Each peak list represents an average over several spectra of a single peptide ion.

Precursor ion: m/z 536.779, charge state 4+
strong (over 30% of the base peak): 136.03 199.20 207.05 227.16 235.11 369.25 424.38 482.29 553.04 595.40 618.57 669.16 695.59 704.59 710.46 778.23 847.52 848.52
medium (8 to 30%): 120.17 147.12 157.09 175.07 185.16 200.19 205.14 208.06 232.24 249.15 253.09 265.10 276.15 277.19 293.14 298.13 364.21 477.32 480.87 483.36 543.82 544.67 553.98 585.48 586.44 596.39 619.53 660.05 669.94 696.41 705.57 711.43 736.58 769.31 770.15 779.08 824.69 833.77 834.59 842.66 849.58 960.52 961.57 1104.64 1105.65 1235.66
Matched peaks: y1 = 175.07, y2 = 232.24, y3 = 369.25, y3^2 = 185.16, y4 = 482.29, y5 = 595.40, y6 = 710.46, y7 = 847.52, y7^2 = 424.38, y8 = 960.52, y8^2 = 480.87, y10 = 1104.64, y10^2 = 553.04, y11 = 1235.66, y11^2 = 618.57, y12^2 = 669.16, y13^2 = 704.59, y14^2 = 778.23, y15^2 = 842.66, b2 = 227.16, y1-H2O = 157.09, y10-H2O^2 = 543.82, y12-H2O^2 = 660.05, a2 = 199.20, b3 or y5^2 = 298.13, imm. F = 120.17, imm. Y = 136.03, y5 isotope = 596.39, y6 isotope = 711.43, y7 isotope = 848.52
Top hit: LLAYEFATMGSLHDILHGR
ID confidence: 99%
Elemental formula: C97H150N26O27S; Monoisotopic mass: 2143.0884 Da; Cleavages seen: 15 of 18; Residues the ladder does not order: A3-Y4, G10-S11

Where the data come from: Derived from Zea mays. Fragmentation by HCD. The fragment scans are low resolution (about ±0.5 m/z).